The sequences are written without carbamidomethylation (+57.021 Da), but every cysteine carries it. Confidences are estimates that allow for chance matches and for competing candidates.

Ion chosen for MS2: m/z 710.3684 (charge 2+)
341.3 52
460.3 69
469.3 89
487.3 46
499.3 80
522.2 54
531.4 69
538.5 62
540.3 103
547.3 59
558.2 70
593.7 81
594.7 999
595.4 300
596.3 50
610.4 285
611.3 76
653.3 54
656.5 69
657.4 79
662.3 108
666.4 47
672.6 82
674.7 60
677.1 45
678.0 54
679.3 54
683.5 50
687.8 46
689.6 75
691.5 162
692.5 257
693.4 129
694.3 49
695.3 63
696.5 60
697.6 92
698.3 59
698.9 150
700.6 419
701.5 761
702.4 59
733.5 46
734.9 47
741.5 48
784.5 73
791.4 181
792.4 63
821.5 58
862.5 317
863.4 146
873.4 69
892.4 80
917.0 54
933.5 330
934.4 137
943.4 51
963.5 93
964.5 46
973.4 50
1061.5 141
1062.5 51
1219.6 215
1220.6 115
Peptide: TVSAQAAEDSTVLK (very high)
Modifications: none
Error: -2.1 ppm
Cleavages seen: 7 of 13
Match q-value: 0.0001
Observed mass: 1418.722 Da
Residues the ladder does not order: T1-V2, S3-Q5, T11-K14
Peaks accounted for:
460.3	y4
469.3	b5-18
487.3	b5
540.3	b6-18
547.3	y5
610.4	y12(2+)
662.3	y6
701.5	parent-18(2+)
791.4	y7
792.4	y7 M+1
862.5	y8
863.4	y8 M+1
873.4	b9
933.5	y9
934.4	y9 M+1
943.4	b10-17
1061.5	b11 or y10
1219.6	y12
1220.6	y12 M+1

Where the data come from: Origin (species): Magallana gigas. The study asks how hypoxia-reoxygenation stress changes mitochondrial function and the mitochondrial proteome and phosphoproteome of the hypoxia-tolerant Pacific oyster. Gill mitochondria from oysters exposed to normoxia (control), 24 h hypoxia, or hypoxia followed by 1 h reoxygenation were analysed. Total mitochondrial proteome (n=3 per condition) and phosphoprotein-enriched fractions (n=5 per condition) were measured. The sample: material: gill mitochondria; extract: phosphoprotein-enriched mitochondrial proteins. The digest was prepared with trypsin. The fragmentation method was CID. Fragment m/z values are accurate only to about 0.5.